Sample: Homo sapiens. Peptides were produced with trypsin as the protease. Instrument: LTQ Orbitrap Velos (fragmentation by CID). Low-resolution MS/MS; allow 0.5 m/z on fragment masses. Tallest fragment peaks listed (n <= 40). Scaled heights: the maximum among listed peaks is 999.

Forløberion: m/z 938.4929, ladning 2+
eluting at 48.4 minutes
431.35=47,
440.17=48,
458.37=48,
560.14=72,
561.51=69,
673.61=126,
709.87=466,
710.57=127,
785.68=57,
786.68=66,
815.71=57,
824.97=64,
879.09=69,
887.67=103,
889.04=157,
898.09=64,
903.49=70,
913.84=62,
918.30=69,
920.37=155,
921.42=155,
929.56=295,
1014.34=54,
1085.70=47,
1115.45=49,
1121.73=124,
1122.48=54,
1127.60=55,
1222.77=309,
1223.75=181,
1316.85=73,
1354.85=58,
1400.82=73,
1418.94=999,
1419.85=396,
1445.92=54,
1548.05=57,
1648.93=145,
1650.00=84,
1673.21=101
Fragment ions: 431.35: y4 | 673.61: y6 +IE | 786.68: y7 +I | 887.67: y8 +T | 1121.73: y10 +SM[Oxidation] | 561.51: y10^2 | 1222.77: y11 +T | 1418.94: y13 +PV | 709.87: y13^2 | 1548.05: y14 +E | 1648.93: y15 +T | 824.97: y15^2 | 889.04: y16^2 +Q | 458.37: b4 | 1316.85: b12 | 1445.92: b13 +E | 1400.82: y13-H2O | 929.56: parent-H2O^2 | 1223.75: y11 iso1 | 1419.85: y13 iso1 | 1650.00: y15 iso1
ID: VQTEPVTSM[Oxidation]TIIEQVGK
ID confidence: confident
Modifications: oxidation on M9 | Elemental formula: C80H138N20O29S | Theoretical neutral mass: 1874.9659 Da | Share of listed intensity explained: 73% | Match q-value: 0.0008 | Protein: Zinc finger protein 131 (ZNF131, P52739) | Location: 461-477 | Neutral mass: 1874.971 Da | Residues the ladder does not order: P5-V6, S8-M9, Q14-K17